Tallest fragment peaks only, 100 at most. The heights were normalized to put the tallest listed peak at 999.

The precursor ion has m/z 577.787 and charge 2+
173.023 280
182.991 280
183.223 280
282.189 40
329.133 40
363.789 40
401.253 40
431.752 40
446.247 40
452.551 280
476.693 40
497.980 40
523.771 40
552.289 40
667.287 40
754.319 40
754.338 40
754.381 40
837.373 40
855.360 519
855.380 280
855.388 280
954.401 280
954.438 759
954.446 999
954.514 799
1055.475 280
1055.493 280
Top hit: VTVTSDGNFSK
Assignment confidence: 0.99
Competing matches: none
Modifications: none
Chemical formula: C49H79N13O19
Calculated mass: 1153.5615 Da
Matched intensity: 29%
Cleavages seen: 6 of 10
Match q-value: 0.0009
Interpreted peaks:
- b3-H2O, 282.189
- b4, 401.253
- y5, 552.289
- y6, 667.287
- y7, 754.338
- y8-H2O, 837.373
- y8, 855.388
- y9, 954.446
- y10, 1055.493

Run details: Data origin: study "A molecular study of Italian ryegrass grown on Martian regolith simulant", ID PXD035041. The sample comes from Lolium multiflorum. Italian ryegrass (Lolium multiflorum) was grown for 14 days on normal soil or on a Martian regolith simulant (MMS-1) to study molecular responses. Leaf and root proteomes were profiled in three biological replicates per condition, alongside gene expression, microscopy and soil analyses. Sample details: material: root. The enzyme used for digestion was trypsin. Spectrometer: TripleTOF 6600.